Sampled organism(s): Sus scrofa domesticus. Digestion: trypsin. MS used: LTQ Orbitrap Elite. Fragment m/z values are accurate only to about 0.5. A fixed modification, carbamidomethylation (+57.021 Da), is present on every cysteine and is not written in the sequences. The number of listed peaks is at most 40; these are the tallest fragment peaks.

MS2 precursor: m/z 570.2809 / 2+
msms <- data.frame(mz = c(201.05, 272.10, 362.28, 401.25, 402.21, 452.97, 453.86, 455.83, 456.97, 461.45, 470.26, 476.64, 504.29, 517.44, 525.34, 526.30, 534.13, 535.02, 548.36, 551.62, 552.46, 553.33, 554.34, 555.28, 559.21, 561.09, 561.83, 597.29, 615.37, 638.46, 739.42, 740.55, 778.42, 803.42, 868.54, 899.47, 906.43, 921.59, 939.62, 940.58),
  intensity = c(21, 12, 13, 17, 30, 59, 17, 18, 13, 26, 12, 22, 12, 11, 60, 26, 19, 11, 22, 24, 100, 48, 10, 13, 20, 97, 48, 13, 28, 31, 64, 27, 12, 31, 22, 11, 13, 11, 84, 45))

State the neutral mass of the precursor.
Applying (m/z − 1.00728) × 2 yields 1138.547 Da.

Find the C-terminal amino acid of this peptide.
Lysine [K].

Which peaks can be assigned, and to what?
{"y3": 362.28, "y4": 525.34, "y5": 638.46, "y6": 739.42, "y7": 868.54, "y8": 939.62, "y8++": 470.26, "b2": 201.05, "b3": 272.10, "b4": 401.25, "b6": 615.37, "b7": 778.42, "b8": 906.43, "y8-H2O++": 461.45, "b6-H2O": 597.29, "precursor-H2O++": 561.09, "y4 isotope": 526.30, "y6 isotope": 740.55, "y8 isotope": 940.58}

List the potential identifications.
1. AEAETLYQSK: 99%